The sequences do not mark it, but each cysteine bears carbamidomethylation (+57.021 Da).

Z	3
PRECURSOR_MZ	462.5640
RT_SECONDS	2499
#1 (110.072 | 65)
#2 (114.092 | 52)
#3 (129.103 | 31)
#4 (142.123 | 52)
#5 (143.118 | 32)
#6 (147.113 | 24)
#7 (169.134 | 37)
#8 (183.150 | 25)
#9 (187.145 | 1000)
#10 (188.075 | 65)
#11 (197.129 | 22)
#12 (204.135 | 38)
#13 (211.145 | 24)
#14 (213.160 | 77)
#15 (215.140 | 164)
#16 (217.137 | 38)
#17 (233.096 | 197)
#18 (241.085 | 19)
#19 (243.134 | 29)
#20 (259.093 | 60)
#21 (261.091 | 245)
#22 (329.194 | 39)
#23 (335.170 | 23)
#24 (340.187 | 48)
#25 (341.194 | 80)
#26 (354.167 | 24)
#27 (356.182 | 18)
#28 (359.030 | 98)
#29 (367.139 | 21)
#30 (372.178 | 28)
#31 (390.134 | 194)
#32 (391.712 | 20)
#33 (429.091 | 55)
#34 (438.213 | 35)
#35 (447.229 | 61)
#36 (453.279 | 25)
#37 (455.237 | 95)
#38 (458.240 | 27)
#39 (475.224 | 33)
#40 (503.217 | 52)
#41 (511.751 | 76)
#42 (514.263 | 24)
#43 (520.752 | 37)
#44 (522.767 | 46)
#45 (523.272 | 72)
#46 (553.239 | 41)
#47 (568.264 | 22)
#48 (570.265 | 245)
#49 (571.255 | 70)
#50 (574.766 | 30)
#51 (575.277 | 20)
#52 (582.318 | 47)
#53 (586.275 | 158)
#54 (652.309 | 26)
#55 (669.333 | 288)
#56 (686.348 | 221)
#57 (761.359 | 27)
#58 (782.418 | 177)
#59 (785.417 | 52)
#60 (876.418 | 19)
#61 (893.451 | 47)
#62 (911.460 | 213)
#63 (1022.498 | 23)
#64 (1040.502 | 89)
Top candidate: TIMEELVDNHGK
Assignment confidence: high
Chemical formula: C58H96N16O21S | Precursor error: +3.2 ppm | Matched intensity: 76% | Taxon: Homo sapiens | Observed mass: 1384.670 Da
Peaks accounted for: 110.072 (Imm-H); 129.103 (y1-H2O); 147.113 (y1); 187.145 (a2); 197.129 (b2-H2O); 204.135 (y2); 213.160 (int. LV); 215.140 (b2); 233.096 (int. ME-CO); 241.085 (int. EE-H2O); 243.134 (int. EL); 259.093 (int. EE); 261.091 (int. ME); 335.170 (y6++); 341.194 (y3); 354.167 (int. EEL-H2O); 367.139 (int. DNH); 372.178 (int. EEL); 390.134 (int. MEE); 391.712 (y7++); 438.213 (y4-NH3); 447.229 (y8-H2O++); 455.237 (y4); 475.224 (b4); 503.217 (int. IMEE); 511.751 (y9-H2O++); 520.752 (y9++); 553.239 (y5-NH3); 570.265 (y5); 586.275 (y10++); 652.309 (y6-NH3); 669.333 (y6); 782.418 (y7); 893.451 (y8-H2O); 911.460 (y8); 1022.498 (y9-H2O); 1040.502 (y9)

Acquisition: The sample was obtained from Homo sapiens. Ion dissociation was performed by HCD.